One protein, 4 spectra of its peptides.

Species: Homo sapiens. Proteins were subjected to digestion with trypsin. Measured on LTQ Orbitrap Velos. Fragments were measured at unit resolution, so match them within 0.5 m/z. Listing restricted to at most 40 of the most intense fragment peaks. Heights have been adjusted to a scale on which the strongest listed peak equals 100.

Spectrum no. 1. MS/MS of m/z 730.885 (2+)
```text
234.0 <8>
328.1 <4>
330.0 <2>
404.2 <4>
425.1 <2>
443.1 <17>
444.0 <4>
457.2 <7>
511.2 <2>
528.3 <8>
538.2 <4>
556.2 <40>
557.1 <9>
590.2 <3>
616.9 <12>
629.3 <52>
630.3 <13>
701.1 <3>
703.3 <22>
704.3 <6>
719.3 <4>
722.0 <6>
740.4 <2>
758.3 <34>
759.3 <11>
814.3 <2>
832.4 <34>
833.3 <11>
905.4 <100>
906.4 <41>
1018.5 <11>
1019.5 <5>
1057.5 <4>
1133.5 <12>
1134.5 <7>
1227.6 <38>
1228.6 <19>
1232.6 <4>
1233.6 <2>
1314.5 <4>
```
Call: IDVDIFEPQGISK
Match probability: 99%
Assigned peaks:
ion	m/z
y(8)	905.4
y(6)	629.3
y(8) isotope	906.4
b(5)	556.2
b(11)	1227.6
y(7)	758.3
b(7)	832.4
b(6)	703.3
b(11) isotope	1228.6
b(4)	443.1
y(6) isotope	630.3
y(10)	1133.5
y(11)^2	616.9
y(9)	1018.5
y(7) isotope	759.3
b(7) isotope	833.3
b(5) isotope	557.1
y(2)	234.0
a(5)	528.3
y(10) isotope	1134.5
precursor-H2O^2	722.0
b(6) isotope	704.3
y(9) isotope	1019.5
y(11)	1232.6
b(3)	328.1
b(9)	1057.5
y(4)	404.2
b(12)	1314.5
b(4) isotope	444.0
b(5)-H2O	538.2
b(7)-H2O	814.3
y(11) isotope	1233.6
y(7)-H2O	740.4
b(4)-H2O	425.1

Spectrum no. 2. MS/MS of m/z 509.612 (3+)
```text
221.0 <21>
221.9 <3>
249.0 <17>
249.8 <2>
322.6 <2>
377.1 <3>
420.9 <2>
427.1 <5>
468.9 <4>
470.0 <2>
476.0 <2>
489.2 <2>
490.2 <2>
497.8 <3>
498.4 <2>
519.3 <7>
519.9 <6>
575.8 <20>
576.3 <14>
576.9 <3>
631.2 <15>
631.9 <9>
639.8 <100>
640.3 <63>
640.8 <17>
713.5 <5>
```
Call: TFQLTYEEVLKR
Match probability: 99%
Assigned peaks:
ion	m/z
y(10)^2	639.8
a(2)	221.0
y(9)^2	575.8
b(2)	249.0
y(10)-H2O^2 or y(10)-NH3^2	631.2
y(8)^2	519.3
y(10)^3	427.1
y(11)^2	713.5
y(7)^2	468.9
b(3)	377.1
b(8)-H2O^2	497.8
y(11)^3	476.0
b(4)	490.2

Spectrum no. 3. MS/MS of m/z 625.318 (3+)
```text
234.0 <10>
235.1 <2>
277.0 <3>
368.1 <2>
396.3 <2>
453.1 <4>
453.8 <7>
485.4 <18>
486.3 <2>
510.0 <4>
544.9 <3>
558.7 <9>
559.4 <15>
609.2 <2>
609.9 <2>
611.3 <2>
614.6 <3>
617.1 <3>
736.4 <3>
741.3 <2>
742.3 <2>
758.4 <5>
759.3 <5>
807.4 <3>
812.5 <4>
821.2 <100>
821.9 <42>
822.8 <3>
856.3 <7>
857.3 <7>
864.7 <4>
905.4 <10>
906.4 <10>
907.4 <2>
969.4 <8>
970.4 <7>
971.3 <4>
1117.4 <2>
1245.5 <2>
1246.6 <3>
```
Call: HFEIDVDIFEPQGISK
Match probability: 99%
Assigned peaks:
ion	m/z
b(14)^2	821.2
b(8)^2	485.4
y(2)	234.0
y(8)	905.4
b(8)	969.4
b(7)	856.3
y(7)	758.4
y(8)^2	453.1
y(6)-H2O	611.3
b(10)	1245.5

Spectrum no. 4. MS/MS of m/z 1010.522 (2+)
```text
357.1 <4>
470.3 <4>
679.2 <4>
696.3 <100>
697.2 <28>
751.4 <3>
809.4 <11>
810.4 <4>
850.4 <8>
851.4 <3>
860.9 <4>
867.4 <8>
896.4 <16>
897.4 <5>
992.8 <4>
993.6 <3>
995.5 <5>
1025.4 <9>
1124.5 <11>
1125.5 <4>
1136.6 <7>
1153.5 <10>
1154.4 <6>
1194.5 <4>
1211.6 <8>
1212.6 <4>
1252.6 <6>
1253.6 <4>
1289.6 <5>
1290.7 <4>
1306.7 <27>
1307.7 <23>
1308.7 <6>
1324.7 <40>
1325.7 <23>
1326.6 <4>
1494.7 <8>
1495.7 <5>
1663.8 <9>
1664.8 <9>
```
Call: GIEILNQVQESLPELSNH
Match probability: 99%
Assigned peaks:
ion	m/z
y(6)	696.3
b(12)	1324.7
y(6) isotope	697.2
b(12)-H2O	1306.7
b(12)-H2O isotope	1307.7
b(12) isotope	1325.7
y(8)	896.4
b(10)	1124.5
y(7)	809.4
y(10)	1153.5
b(15)	1663.8
y(9)	1025.4
b(15) isotope	1664.8
b(8)	867.4
b(11)	1211.6
b(8)-NH3	850.4
y(13)	1494.7
y(10)-NH3	1136.6
y(11)	1252.6
y(10) isotope	1154.4
y(13) isotope	1495.7
y(8) isotope	897.4
b(9)	995.5
y(6)-NH3	679.2
b(11) isotope	1212.6
y(11) isotope	1253.6
y(4)	470.3
b(10) isotope	1125.5
y(7) isotope	810.4
y(3)	357.1
b(11)-NH3	1194.5
y(15)^2	860.9
b(8)-NH3 isotope	851.4
b(7)-NH3	751.4

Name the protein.
Inter-alpha-trypsin inhibitor heavy chain H1 (ITIH1, P19827).

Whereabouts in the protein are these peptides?
TFQLTYEEVLKR (159-170), HFEIDVDIFEPQGISK (189-204), IDVDIFEPQGISK (192-204), GIEILNQVQESLPELSNH (377-394).

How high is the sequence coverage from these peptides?
That is 46 of 911 residues, so 5%.